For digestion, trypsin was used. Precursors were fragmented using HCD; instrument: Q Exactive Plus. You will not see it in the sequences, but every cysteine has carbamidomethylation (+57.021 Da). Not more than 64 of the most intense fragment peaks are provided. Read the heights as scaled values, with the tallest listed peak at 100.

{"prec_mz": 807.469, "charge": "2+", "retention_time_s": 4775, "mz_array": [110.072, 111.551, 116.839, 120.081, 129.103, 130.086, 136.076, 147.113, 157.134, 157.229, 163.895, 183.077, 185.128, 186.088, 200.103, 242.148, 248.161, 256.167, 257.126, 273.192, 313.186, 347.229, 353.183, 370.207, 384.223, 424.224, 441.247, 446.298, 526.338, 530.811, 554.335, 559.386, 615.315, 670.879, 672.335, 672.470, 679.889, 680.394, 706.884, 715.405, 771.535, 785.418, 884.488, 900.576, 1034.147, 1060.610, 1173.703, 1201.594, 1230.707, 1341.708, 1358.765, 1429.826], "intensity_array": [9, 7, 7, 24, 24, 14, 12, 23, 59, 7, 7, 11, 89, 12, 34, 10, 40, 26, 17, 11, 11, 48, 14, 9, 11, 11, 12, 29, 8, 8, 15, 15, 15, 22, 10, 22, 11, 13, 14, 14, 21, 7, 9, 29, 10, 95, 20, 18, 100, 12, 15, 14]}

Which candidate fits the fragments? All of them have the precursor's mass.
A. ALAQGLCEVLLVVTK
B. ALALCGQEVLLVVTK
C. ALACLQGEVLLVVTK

A - ALAQGLCEVLLVVTK.

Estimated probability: 99%
Explained peaks: 1230.707 y11; 1060.610 y9; 185.128 b2; 157.134 a2; 347.229 y3; 248.161 y2; 200.103 AQ internal; 900.576 y8; 446.298 y4; 256.167 b3; 129.103 y1-H2O; 147.113 y1; 670.879 y12-H2O^2; 672.470 y6; 771.535 y7; 1173.703 y10; 257.126 AQG internal; 1358.765 y12; 554.335 b6; 559.386 y5; 706.884 y13-NH3^2; 1429.826 y13; 715.405 y13^2; 130.086 y1-NH3; 680.394 y12^2 13C; 186.088 QG internal; 441.247 b5; 384.223 b4; 424.224 b5-NH3; 313.186 LAQ internal; 679.889 y12^2; 370.207 LAQG internal; 526.338 a6; 530.811 y9^2